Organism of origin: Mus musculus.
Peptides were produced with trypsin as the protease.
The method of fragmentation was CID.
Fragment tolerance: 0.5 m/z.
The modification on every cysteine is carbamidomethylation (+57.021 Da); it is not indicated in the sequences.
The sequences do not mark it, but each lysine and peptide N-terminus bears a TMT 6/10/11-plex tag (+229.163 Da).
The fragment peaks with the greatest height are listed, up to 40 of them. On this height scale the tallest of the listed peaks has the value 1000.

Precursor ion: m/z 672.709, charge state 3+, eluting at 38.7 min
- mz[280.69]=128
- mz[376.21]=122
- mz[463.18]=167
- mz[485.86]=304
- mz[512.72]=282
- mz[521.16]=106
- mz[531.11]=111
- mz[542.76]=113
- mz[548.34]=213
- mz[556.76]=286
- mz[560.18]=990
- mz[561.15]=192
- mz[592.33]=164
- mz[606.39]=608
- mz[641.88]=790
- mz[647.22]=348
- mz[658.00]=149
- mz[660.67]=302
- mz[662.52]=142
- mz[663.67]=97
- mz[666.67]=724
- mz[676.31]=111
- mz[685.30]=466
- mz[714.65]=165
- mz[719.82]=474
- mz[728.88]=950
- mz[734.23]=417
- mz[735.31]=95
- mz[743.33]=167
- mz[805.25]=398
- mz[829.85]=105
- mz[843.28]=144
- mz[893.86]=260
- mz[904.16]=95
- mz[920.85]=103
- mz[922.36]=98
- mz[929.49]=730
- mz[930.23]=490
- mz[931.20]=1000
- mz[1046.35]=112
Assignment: TAERPGEAAVASSPSK (99%)
Share of listed intensity explained: 65% | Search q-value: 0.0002 | Protein's organism: Mus musculus | Specificity: one end was not made by the enzyme
Assigned peaks: 280.69 y3^2, 376.21 y1, 463.18 y2, 485.86 b7^2, 521.16 b8^2, 531.11 b3, 556.76 b9^2, 560.18 y3, 561.15 y3 isotope, 606.39 b10^2, 641.88 b11^2, 647.22 y4, 666.67 p-H2O^3, 676.31 b12-H2O^2, 685.30 b12^2, 719.82 b13-H2O^2, 728.88 b13^2, 734.23 y5, 735.31 y5 isotope, 743.33 y13^2, 805.25 y6, 843.28 y15^2, 1046.35 y9